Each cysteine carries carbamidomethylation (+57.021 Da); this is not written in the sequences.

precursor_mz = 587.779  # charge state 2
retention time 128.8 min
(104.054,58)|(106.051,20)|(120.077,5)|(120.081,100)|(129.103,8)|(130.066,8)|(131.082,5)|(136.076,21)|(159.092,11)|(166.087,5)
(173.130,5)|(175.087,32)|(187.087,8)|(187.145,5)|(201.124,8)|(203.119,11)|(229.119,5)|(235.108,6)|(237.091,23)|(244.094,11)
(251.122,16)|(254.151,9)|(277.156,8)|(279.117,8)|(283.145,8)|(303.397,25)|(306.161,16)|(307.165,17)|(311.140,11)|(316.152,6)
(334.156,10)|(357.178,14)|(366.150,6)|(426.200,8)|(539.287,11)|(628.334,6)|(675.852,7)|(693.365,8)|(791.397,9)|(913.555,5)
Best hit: ASLDQLYFMS [0.75] / something else [0.25]
Annotation: 104.054 imm M, 106.051 y1, 120.081 imm F, 131.082 a2, 136.076 imm Y, 173.130 internal SL-CO, 201.124 internal SL, 229.119 internal LD, 237.091 y2, 244.094 internal DQ, 251.122 internal FM-CO, 254.151 b3-H2O, 277.156 internal LY, 279.117 internal FM, 283.145 internal YF-CO, 311.140 internal YF, 316.152 internal SLD, 357.178 internal LDQ, 366.150 y3-H2O, 628.334 b6, 791.397 b7

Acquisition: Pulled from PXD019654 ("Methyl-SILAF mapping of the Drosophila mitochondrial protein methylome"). Sample: Drosophila melanogaster. The sample was digested using trypsin. Precursors were fragmented using HCD.